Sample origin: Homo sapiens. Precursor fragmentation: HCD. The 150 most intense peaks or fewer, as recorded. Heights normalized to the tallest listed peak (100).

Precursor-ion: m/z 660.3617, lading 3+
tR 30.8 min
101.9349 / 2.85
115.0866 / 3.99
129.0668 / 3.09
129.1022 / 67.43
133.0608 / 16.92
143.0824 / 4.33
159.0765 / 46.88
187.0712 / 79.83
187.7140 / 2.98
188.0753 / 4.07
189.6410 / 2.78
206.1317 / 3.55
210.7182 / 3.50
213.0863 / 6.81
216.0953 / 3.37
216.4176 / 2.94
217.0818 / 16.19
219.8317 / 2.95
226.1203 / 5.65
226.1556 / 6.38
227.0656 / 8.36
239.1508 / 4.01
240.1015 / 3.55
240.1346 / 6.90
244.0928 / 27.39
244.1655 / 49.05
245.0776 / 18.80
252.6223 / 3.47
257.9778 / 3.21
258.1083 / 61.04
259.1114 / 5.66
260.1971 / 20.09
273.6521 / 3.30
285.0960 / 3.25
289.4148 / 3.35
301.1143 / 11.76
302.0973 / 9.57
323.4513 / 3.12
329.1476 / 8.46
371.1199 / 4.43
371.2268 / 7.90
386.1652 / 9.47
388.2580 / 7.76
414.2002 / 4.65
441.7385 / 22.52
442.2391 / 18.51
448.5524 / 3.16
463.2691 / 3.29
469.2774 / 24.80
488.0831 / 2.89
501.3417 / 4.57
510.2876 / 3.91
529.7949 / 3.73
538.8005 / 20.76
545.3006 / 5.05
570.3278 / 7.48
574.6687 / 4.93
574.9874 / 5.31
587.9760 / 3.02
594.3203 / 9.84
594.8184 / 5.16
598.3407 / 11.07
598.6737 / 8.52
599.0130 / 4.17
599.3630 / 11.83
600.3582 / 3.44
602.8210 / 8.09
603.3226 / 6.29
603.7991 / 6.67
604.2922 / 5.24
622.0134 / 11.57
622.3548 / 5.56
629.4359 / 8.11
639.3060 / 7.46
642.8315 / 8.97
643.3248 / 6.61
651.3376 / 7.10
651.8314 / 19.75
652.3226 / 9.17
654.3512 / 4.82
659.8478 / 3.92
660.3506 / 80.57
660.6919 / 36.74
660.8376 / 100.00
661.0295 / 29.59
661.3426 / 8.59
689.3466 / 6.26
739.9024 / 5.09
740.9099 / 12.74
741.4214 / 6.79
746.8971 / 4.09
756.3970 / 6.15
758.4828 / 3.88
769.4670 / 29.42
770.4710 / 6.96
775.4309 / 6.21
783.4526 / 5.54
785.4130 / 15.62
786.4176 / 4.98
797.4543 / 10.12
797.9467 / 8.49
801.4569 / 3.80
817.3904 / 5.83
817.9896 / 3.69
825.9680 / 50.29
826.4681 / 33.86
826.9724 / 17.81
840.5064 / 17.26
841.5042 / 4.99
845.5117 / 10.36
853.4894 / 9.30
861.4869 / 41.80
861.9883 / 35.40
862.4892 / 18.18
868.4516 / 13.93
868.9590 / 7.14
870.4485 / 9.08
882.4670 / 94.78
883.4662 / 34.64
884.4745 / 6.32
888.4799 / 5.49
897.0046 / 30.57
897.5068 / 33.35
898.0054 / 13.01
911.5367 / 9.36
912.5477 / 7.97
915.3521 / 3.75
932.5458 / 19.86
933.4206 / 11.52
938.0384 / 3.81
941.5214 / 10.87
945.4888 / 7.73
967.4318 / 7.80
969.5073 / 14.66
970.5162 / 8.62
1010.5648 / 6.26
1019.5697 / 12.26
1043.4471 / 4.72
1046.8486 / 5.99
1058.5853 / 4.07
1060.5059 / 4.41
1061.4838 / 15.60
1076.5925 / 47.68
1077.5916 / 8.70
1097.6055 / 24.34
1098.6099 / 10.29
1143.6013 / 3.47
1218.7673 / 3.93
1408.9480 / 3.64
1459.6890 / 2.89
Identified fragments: 244.1655 (y2), 469.2774 (y4), 570.3278 (y5), 785.4130 (y7), 882.4670 (y8), 441.7385 (y8^2), 1010.5648 (y9), 740.9099 (y13^2), 797.4543 (y14^2), 825.9680 (y15^2), 861.4869 (y16^2), 897.0046 (y17^2), 598.3407 (y17^3), 622.0134 (y18^3), 187.0712 (b2), 258.1083 (b3), 329.1476 (b4), 386.1652 (b5), 756.3970 (b8), 870.4485 (b9), 969.5073 (b10), 1097.6055 (b11), 868.4516 (b17^2), 129.1022 (y1-H2O), 226.1556 (y2-H2O), 888.4799 (y17-NH3^2), 240.1015 (b3-H2O), 746.8971 (b15-H2O^2), 159.0765 (a2), 941.5214 (a10), 654.3512 (precursor-H2O^3), 115.0866 (AA-CO internal), 129.0668 (AG internal), 143.0824 (AA internal), 226.1203 (PQ internal), 414.2002 (PSQT internal), 639.3060 (PSQTPQ internal), 188.0753 (b2 isotope), 259.1114 (b3 isotope), 442.2391 (y8^2 isotope), 598.6737 (y17^3 isotope), 599.0130 (y17^3 2nd isotope), 786.4176 (y7 isotope), 826.4681 (y15^2 isotope), 826.9724 (y15^2 2nd isotope), 861.9883 (y16^2 isotope), 862.4892 (y16^2 2nd isotope), 868.9590 (b17^2 isotope), 883.4662 (y8 isotope), 884.4745 (y8 2nd isotope), 897.5068 (y17^2 isotope), 898.0054 (y17^2 2nd isotope), 970.5162 (b10 isotope), 1098.6099 (b11 isotope)
Peptide call: DAAAGITRNVKPSQTPQPK
Estimated probability: 99%
Could also be: -
Modifications: none; Chemical formula: C84H143N27O28; Monoisotopic mass: 1978.0596 Da; Bonds covered: 14 of 18; Neutral mass: 1978.063 Da; Stretches of unproven order: T7-R8, S13-Q14, P16-Q17, P18-K19